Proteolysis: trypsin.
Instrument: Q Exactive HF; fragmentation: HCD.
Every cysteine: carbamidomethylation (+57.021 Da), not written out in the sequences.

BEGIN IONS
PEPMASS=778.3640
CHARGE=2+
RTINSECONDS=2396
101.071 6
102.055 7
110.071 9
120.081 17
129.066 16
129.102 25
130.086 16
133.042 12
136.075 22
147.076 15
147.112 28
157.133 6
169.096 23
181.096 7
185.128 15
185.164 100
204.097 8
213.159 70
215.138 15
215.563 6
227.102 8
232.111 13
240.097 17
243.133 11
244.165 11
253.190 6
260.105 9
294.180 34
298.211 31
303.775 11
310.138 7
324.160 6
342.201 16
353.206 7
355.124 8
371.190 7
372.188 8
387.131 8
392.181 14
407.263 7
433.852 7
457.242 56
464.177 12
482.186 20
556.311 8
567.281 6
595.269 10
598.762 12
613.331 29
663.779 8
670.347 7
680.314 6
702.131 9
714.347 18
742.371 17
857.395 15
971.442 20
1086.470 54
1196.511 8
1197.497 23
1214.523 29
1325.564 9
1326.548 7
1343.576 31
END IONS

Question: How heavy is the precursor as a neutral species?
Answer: M = (m/z − 1.00728) × 2 = 1554.713 Da.

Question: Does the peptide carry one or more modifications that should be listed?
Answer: No.

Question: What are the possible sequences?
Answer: VLEQDNDEGVYFK
Conf.: 99%

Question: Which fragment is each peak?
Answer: Imm-Q at 101.071, Imm-E at 102.055, Imm-F at 120.081, y1-H2O at 129.102, y1-NH3 at 130.086, Imm-Y at 136.075, y1 at 147.112, a2 at 185.164, b2 at 213.159, internal-LE-CO at 215.138, internal-LE at 243.133, y2 at 294.180, b3 at 342.201, internal-LEQ at 371.190, y3 at 457.242, y4 at 556.311, y10-H2O(2+) at 598.762, y5 at 613.331, y11-NH3(2+) at 663.779, y6 at 742.371, y7 at 857.395, y8 at 971.442, y9 at 1086.470, y10-H2O at 1196.511, y10-NH3 at 1197.497, y10 at 1214.523, y11-H2O at 1325.564, y11-NH3 at 1326.548, y11 at 1343.576

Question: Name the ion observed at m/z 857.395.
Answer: The ion observed at m/z 857.395 is y7. It represents the last 7 residues (DEGVYFK), charge 1+.

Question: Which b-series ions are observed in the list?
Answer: b2 and b3.

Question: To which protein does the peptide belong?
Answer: Fascin (LOC116297236, A0A6P8I187, Actinia tenebrosa), residues 42 to 54.